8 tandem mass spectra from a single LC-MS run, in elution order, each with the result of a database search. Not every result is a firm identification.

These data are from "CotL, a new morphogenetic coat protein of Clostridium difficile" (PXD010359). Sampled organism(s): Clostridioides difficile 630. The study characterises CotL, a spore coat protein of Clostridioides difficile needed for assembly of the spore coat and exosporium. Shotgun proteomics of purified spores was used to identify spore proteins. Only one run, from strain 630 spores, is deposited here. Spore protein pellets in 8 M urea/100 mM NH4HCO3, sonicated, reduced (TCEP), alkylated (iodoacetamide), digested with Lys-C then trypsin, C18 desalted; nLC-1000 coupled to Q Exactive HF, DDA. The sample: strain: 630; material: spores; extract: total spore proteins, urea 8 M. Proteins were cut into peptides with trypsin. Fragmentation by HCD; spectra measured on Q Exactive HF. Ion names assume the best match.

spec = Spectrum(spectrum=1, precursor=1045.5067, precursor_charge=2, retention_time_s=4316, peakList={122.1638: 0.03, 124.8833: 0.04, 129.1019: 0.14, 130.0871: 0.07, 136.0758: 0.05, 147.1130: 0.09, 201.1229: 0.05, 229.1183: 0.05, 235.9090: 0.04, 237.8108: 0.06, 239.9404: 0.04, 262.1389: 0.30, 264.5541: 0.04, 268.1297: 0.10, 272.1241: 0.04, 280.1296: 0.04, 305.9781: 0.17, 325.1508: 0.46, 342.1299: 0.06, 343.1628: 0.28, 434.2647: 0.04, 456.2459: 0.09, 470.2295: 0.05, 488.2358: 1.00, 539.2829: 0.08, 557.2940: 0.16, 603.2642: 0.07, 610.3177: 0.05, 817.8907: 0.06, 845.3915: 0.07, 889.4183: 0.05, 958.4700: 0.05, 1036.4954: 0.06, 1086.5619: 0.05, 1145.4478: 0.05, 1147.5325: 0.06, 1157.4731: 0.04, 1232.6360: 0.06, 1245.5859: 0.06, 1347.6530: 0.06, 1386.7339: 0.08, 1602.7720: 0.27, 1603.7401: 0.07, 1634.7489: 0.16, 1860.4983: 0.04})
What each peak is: y1-18 at 129.1019, y1-17 at 130.0871, y1 at 147.1130, int. ID-28 at 201.1229, int. ID at 229.1183, y2 at 262.1389, b3-18 at 268.1297, b4-18 at 325.1508, int. DPE at 342.1299, b4 at 343.1628, b5 at 456.2459, y4-18 at 470.2295, y4 at 488.2358, b6-18 at 539.2829, b6 at 557.2940, y5 at 603.2642, b7-18 at 610.3177, y14^2 at 817.8907, y7 at 845.3915, y8 at 958.4700, parent-18^2 at 1036.4954, y9 at 1086.5619, y11 at 1347.6530, b15 at 1602.7720, y14 at 1634.7489
Match: [Formyl]-VGTGLTADC[Carbamidomethyl]TKLEIDPEDK
Confidence in the match: 90%
Not ruled out: none
Molecular formula: C87H144N22O35S | Theoretical neutral mass: 2088.9885 Da

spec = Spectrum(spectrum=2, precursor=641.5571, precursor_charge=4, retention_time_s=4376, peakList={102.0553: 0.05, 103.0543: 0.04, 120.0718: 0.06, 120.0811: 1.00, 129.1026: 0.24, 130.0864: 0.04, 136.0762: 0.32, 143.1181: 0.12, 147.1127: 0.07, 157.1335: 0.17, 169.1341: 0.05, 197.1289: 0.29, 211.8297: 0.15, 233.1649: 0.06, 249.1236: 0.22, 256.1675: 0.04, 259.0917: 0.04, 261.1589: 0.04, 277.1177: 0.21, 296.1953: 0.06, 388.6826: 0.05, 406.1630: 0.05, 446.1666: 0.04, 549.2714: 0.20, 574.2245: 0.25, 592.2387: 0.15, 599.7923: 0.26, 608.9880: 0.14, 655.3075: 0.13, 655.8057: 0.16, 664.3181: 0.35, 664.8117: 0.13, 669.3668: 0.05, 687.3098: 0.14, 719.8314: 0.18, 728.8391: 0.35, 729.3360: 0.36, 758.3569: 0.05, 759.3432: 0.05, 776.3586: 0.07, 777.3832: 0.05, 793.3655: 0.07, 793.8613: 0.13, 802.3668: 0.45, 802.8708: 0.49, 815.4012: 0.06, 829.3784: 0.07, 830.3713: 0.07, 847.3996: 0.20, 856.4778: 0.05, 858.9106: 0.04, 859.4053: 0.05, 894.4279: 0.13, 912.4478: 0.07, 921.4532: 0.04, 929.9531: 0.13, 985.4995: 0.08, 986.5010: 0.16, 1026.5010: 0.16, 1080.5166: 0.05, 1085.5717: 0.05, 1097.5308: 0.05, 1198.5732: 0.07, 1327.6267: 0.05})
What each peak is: a1 at 102.0553, immonium F at 120.0811, y1-18 at 129.1026, y1-17 at 130.0864, immonium Y at 136.0762, y1 at 147.1127, int. IF-28 at 233.1649, int. FE-28 at 249.1236, int. IAA at 256.1675, int. EE at 259.0917, int. IF at 261.1589, int. FE at 277.1177, int. FEE at 406.1630, b4-18 at 446.1666, y9^2 at 549.2714, b5-18 at 574.2245, b5 at 592.2387, y10^2 at 599.7923, y11-18^2 at 655.3075, y11-17^2 at 655.8057, y11^2 at 664.3181, y5 at 669.3668, b6-18 at 687.3098, y12-18^2 at 719.8314, y12^2 at 728.8391, y12^2 isotope at 729.3360, b7-18 at 758.3569, b7-17 at 759.3432, b7 at 776.3586, y13-18^2 at 793.3655, y13-17^2 at 793.8613, y13^2 at 802.3668, y13^2 isotope at 802.8708, b8-18 at 829.3784, b8-17 at 830.3713, b8 at 847.3996, y14^2 at 858.9106, y14^2 isotope at 859.4053, y15^2 at 894.4279, y7 at 912.4478, y16-17^2 at 921.4532, y16^2 at 929.9531, y17^2 at 986.5010, y8 at 1026.5010, y9-17 at 1080.5166, y9 at 1097.5308, y10 at 1198.5732, y11 at 1327.6267
Match: EGYNQIAAIFEETANNEKEH[Carbamidomethyl]AK
Confidence in the match: 45%
Not ruled out: EGYNQIAAIFEETANNEK[Carbamidomethyl]EHAK, 25%; EGYNQIAAIFEETANNEKE[Carbamidomethyl]HAK, 5%
Localization is not certain.

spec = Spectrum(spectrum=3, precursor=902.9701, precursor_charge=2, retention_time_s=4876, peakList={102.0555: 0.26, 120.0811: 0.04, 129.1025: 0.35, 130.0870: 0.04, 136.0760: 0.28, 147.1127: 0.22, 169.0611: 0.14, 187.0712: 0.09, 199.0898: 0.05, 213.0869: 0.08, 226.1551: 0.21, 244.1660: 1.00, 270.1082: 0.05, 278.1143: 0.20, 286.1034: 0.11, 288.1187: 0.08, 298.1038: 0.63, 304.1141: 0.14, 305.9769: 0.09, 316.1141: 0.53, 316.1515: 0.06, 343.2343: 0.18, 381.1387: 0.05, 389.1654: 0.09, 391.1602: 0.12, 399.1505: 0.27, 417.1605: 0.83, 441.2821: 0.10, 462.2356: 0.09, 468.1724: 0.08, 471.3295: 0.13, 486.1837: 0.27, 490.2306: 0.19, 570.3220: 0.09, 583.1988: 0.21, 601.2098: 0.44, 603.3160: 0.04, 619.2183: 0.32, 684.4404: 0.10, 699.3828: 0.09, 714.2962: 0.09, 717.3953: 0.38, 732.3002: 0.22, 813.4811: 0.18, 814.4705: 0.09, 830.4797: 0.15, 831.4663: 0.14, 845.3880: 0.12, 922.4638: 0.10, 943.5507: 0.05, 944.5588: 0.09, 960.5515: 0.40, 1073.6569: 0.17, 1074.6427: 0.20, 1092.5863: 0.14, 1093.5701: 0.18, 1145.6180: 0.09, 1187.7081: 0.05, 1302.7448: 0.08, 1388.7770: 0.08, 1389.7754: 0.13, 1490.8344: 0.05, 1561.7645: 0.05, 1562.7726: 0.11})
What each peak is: immonium E at 102.0555, immonium F at 120.0811, y1-18 at 129.1025, y1-17 at 130.0870, y1 at 147.1127, b2-18 at 169.0611, b2 at 187.0712, y2-18 at 226.1551, y2 at 244.1660, int. TSD-18 at 286.1034, a3 at 288.1187, b3-18 at 298.1038, int. TSD at 304.1141, b3 at 316.1141, int. SDL at 316.1515, y3 at 343.2343, a4 at 389.1654, int. FEN at 391.1602, b4-18 at 399.1505, b4 at 417.1605, int. NVKV at 441.2821, y4 at 471.3295, b5-18 at 486.1837, int. FENV at 490.2306, b6-18 at 601.2098, b6 at 619.2183, y6 at 684.4404, b7-18 at 714.2962, b7 at 732.3002, y7 at 813.4811, b8 at 845.3880, y8 at 960.5515, y12 at 1388.7770, y12 isotope at 1389.7754, b14 at 1561.7645
Match: [Formyl]-GTETSDLIFENVKVPK
Confidence in the match: 90%
Not ruled out: none
Molecular formula: C80H129N19O28 | Theoretical neutral mass: 1803.9254 Da

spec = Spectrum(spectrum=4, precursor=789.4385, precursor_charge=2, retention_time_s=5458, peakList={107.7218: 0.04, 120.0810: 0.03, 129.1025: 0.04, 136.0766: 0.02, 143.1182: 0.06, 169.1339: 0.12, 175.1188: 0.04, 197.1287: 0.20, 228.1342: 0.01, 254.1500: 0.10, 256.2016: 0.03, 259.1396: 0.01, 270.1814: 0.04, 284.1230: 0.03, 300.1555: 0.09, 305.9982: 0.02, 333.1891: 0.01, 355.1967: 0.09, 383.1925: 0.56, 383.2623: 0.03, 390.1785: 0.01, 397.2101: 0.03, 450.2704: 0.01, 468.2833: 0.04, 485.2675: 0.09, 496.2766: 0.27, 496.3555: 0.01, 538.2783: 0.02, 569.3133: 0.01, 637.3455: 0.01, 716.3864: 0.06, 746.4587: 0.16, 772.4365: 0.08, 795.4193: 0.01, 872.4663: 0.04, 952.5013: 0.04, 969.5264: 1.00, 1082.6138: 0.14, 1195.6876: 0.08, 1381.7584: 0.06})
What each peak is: immonium F at 120.0810, a2 at 169.1339, y1 at 175.1188, b2 at 197.1287, b3 at 254.1500, int. GEL at 300.1555, y3 at 333.1891, a4 at 355.1967, b4 at 383.1925, a5 at 468.2833, y9^2 at 485.2675, b5 at 496.2766, int. PGVFH at 538.2783, y5 at 569.3133, int. PGVFHV at 637.3455, y6 at 716.3864, y8 at 872.4663, y9-17 at 952.5013, y9 at 969.5264, y10 at 1082.6138, y11 at 1195.6876, y13 at 1381.7584
Match: [Delta:H(2)C(2)]-VAGELLPGVFHVSAR
Confidence in the match: 90%
Not ruled out: none
Theoretical neutral mass: 1576.8726 Da

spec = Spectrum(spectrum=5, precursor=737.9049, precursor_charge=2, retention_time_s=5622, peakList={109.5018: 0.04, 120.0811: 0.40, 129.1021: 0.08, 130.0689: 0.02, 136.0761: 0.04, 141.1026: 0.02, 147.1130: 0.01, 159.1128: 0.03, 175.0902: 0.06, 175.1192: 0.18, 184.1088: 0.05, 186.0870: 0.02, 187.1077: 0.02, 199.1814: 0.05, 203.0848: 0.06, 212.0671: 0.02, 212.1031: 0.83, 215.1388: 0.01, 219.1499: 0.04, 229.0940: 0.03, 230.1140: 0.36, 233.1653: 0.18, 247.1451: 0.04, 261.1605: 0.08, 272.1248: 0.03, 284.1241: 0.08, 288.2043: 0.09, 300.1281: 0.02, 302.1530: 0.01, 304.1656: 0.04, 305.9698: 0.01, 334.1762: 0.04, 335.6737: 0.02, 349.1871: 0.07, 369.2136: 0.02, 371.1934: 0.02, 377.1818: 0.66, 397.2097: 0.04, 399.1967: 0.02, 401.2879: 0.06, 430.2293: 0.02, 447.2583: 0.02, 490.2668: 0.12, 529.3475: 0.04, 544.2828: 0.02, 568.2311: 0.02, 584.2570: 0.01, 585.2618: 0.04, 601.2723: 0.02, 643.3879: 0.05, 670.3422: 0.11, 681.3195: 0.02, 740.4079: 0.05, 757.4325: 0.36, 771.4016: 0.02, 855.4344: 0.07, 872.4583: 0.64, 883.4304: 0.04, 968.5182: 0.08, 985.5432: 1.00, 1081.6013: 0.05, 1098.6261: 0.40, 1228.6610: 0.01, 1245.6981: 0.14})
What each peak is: immonium F at 120.0811, y1 at 175.1192, b2-18 at 212.1031, int. VF-28 at 219.1499, int. NN at 229.0940, b2 at 230.1140, int. FI-28 at 233.1653, int. VF at 247.1451, int. FI at 261.1605, y2 at 288.2043, a3 at 349.1871, b3 at 377.1818, y3 at 401.2879, b4 at 490.2668, y4 at 529.3475, y5 at 643.3879, y6-17 at 740.4079, y6 at 757.4325, y7-17 at 855.4344, y7 at 872.4583, y8-17 at 968.5182, y8 at 985.5432, y9-17 at 1081.6013, y9 at 1098.6261, y10-17 at 1228.6610, y10 at 1245.6981
Match: [Carbamyl]-SVFIIDNNQILR
Confidence in the match: 90%
Not ruled out: none
Molecular formula: C65H107N19O20 | Theoretical neutral mass: 1473.7940 Da

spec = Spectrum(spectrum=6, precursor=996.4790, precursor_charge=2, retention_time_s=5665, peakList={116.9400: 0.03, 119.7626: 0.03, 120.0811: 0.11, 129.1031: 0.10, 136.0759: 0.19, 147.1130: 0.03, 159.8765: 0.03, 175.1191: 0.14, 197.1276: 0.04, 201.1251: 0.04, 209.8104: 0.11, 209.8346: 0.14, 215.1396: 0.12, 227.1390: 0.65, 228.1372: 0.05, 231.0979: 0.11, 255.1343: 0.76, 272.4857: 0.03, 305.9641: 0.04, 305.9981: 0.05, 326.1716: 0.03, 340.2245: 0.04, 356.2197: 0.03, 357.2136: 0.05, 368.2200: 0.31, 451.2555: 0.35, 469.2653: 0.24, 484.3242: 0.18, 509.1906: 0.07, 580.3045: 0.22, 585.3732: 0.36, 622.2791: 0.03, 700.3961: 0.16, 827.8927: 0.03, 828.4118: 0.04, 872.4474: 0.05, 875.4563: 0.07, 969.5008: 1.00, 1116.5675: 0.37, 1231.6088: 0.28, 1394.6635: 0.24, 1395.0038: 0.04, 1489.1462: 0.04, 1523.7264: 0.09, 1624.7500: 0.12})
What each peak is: immonium F at 120.0811, immonium Y at 136.0759, y1 at 175.1191, int. LT-18 at 197.1276, int. LT at 215.1396, a2 at 227.1390, int. TE at 231.0979, b2 at 255.1343, a3 at 340.2245, b3 at 368.2200, b4-18 at 451.2555, b4 at 469.2653, y4 at 484.3242, int. TEYD at 509.1906, b5-18 at 580.3045, y5 at 585.3732, y6 at 700.3961, y8 at 872.4474, y9 at 969.5008, y10 at 1116.5675, y11 at 1231.6088, y12 at 1394.6635, y14 at 1624.7500
Match: [Delta:H(2)C(2)]-DLLTEYDFPGDDTPIVR
Confidence in the match: 85%
Not ruled out: none
Theoretical neutral mass: 1990.9524 Da

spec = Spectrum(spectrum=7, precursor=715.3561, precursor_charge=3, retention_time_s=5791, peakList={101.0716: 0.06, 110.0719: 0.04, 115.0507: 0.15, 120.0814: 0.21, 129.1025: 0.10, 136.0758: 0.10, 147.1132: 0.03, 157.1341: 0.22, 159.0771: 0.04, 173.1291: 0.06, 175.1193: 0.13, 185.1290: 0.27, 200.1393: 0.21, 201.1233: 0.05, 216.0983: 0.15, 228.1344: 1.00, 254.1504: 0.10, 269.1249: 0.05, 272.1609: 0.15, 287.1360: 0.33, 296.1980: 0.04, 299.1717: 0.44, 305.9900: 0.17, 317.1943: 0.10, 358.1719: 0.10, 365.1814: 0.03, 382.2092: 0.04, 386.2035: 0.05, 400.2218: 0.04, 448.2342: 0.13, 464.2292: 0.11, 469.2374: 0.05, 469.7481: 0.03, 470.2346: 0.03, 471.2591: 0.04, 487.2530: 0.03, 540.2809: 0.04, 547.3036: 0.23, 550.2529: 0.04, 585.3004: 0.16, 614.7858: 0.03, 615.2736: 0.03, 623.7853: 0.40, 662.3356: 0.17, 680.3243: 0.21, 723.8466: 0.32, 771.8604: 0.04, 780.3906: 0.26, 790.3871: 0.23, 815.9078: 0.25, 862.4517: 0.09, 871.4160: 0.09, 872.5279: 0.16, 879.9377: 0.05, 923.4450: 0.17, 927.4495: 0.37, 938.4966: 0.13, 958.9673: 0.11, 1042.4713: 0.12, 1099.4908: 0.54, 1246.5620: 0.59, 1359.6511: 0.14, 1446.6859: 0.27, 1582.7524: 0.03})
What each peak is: immonium Q at 101.0716, immonium H at 110.0719, b1 at 115.0507, immonium F at 120.0814, int. LA-28 at 157.1341, int. AS at 159.0771, int. LS-28 at 173.1291, y1 at 175.1193, int. LA at 185.1290, a2 at 200.1393, int. LS at 201.1233, int. SQ at 216.0983, b2 at 228.1344, int. LAS-18 at 254.1504, int. ASQ-18 at 269.1249, int. LAS at 272.1609, int. ASQ at 287.1360, b3 at 299.1717, y3 at 317.1943, int. ASQA at 358.1719, b4 at 386.2035, int. LASQ at 400.2218, y4 at 448.2342, y8^2 at 464.2292, y5 at 547.3036, y10^2 at 550.2529, b6 at 585.3004, y11-18^2 at 614.7858, y11-17^2 at 615.2736, y11^2 at 623.7853, y6 at 662.3356, y12^2 at 680.3243, y13^2 at 723.8466, y14^2 at 780.3906, y7 at 790.3871, y15^2 at 815.9078, y16-17^2 at 871.4160, y16^2 at 879.9377, y17^2 at 923.4450, y8 at 927.4495, y18^2 at 958.9673, y9 at 1042.4713, y10 at 1099.4908, y11 at 1246.5620, y12 at 1359.6511, y13 at 1446.6859
Match: [Carbamyl]-ALASQALSIFGDHQDVMAAR
Confidence in the match: 90%
Not ruled out: none
Molecular formula: C91H146N28O30S | Theoretical neutral mass: 2143.0480 Da

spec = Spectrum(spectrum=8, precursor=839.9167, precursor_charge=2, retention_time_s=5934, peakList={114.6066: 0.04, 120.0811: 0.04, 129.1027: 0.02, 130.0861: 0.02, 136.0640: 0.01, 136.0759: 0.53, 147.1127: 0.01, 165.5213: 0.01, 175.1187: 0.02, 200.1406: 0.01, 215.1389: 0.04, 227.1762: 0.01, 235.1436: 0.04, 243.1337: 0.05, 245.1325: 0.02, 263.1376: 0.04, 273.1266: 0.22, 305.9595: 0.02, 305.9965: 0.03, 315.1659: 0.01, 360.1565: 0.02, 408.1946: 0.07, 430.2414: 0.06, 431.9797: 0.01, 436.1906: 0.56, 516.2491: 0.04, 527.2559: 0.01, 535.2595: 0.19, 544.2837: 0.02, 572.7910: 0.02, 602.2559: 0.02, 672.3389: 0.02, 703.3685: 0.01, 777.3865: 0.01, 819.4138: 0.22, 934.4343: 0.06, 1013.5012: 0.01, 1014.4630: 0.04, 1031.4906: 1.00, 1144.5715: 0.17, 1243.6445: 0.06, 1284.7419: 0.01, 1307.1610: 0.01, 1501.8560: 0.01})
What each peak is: immonium F at 120.0811, immonium Y at 136.0759, y1 at 175.1187, int. YV-28 at 235.1436, a2 at 245.1325, int. YV at 263.1376, b2 at 273.1266, int. PDF at 360.1565, a3 at 408.1946, y4 at 430.2414, b3 at 436.1906, y9^2 at 516.2491, y5-17 at 527.2559, b4 at 535.2595, y5 at 544.2837, y10^2 at 572.7910, int. PDFQN at 602.2559, y6 at 672.3389, y7 at 819.4138, y8 at 934.4343, y9-17 at 1014.4630, y9 at 1031.4906, y10 at 1144.5715, y11 at 1243.6445
Match: [Formyl]-MIYVIPDFQNPTGR
Confidence in the match: 90%
Not ruled out: none
Molecular formula: C76H115N19O22S | Theoretical neutral mass: 1677.8185 Da